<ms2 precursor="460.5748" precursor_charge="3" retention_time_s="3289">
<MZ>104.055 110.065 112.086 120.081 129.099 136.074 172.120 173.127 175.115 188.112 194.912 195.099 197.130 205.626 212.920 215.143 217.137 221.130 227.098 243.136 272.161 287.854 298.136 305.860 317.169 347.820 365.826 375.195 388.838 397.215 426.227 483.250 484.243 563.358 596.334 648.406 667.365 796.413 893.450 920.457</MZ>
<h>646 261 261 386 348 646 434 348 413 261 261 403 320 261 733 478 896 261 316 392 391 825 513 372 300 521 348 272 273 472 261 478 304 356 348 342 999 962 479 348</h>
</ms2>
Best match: MIEIPEALGHNR
Confidence in the match: firm
Modified residues: none
Formula: C59H98N18O18S
Monoisotopic mass: 1378.7027 Da
Error: -0.1 ppm
Intensity explained: 33%
Bond coverage: 7 of 11
From protein: AB hydrolase-1 domain-containing protein (Cgl0007, Q8NUD2)
Location: 294-305
Residues whose order the peaks leave open: M1-I4, H10-N11
What each peak is: immonium M 104.06 | immonium R-NH3 112.09 | y1 175.12 | a2 217.14 | y3 426.23 | y4 483.25 | y5 596.33 | y6 667.37 | y7 796.41 | y8 893.45

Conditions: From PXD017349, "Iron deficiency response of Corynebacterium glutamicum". The sample was prepared from Corynebacterium glutamicum ATCC 13032. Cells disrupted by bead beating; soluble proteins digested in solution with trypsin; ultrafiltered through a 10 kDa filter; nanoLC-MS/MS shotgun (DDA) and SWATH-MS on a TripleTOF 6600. Sample conditions: strain: ATCC 13032; genotype: wild type; material: cells; medium: glucose minimal medium; time: late exponential phase; treatment: regular iron; dose: 36 µM iron. The peptides come from proteins digested with trypsin. Note that the instrument was TripleTOF 6600.